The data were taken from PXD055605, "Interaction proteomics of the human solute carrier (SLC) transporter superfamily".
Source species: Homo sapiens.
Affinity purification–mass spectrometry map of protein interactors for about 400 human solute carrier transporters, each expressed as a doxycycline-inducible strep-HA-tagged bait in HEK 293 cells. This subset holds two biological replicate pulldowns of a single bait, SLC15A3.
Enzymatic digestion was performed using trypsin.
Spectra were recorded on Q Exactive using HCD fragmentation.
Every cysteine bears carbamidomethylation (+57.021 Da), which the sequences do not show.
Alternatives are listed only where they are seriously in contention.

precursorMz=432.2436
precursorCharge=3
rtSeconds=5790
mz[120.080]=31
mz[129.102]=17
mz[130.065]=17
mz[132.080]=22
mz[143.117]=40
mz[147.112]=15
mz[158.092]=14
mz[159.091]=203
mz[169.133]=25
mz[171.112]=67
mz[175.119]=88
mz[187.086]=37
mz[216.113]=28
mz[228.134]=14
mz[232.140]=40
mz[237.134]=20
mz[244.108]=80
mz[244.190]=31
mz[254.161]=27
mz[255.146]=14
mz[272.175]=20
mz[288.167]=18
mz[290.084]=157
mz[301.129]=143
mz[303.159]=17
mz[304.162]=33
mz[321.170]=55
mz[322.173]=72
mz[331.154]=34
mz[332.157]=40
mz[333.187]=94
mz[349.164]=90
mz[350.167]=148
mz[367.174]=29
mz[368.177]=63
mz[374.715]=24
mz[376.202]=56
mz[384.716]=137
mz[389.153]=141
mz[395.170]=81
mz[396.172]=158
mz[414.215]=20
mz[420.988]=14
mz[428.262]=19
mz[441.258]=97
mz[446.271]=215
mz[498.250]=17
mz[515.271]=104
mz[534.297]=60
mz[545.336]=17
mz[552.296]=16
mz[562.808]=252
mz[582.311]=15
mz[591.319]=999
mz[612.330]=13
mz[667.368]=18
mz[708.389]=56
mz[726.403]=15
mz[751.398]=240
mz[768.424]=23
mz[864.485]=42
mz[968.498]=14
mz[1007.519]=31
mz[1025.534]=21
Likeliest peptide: LGGWLPRPWGR
Confidence in the match: very strong, 99%
Also possible: n/a
Elemental formula: C62H91N19O12
Precursor error: -0.4 ppm
Explained intensity: 59%
Organism: Homo sapiens
Precursor neutral mass: 1293.709 Da
Fragment ions:
175.119 y1
232.140 y2
515.271 y4
768.424 y6
384.716 y6^2
441.258 y7^2
534.297 y8^2
562.808 y9^2
591.319 y10^2
171.112 b2
228.134 b3
414.215 b4
158.092 y1-NH3
498.250 y4-NH3
751.398 y6-NH3
376.202 y6-NH3^2
864.485 y7-NH3
552.296 b10-NH3^2
143.117 a2
216.113 int GW-CO
244.108 int GW
254.161 int PR
301.129 int GGW
159.091 immonium W